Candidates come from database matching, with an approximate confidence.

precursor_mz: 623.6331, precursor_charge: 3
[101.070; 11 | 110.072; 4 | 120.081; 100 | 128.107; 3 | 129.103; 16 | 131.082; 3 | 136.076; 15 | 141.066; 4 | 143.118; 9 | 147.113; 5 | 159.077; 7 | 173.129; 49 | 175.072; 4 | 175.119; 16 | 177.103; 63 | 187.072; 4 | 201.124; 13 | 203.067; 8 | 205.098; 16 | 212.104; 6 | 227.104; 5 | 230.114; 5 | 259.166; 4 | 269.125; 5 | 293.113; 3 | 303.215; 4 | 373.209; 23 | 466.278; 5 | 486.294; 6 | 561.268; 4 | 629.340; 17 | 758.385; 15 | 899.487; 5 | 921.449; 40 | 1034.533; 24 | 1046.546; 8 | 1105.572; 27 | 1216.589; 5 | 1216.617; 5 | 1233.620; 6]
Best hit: GFSDAGTQALYEYYKR (99%)
Formula: C85H121N21O27; Mass error: +1.8 ppm; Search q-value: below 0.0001; Protein match: NAD(P)-dependent oxidoreductase (ykwC, A0A0B7GUF0); Location: 276-291; Residues the ladder does not order: G1-F2, S3-T7
Explained peaks: imm. F = 120.081, a2 = 177.103, y6 = 921.449, y8 = 1105.572, y7 = 1034.533, y4 = 629.340, b2 = 205.098, y1 = 175.119, y5 = 758.385, imm. Y = 136.076, int SD = 203.067, int GT = 159.077, int TQ-H2O = 212.104, y9 = 1233.620, y3 = 466.278, int TQ = 230.114, y2 = 303.215, int GT-H2O = 141.066, int DA = 187.072, int SD-CO = 175.072, int YE = 293.113, int GT-CO = 131.082

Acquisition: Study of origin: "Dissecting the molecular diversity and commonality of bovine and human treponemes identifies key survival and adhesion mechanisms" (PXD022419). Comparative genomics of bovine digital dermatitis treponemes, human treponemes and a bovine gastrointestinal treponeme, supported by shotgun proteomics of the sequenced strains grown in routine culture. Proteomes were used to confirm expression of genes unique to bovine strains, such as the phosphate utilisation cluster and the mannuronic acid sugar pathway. The sample: material: cell pellet. Peptides were produced with trypsin as the protease. MS/MS acquired on Q Exactive.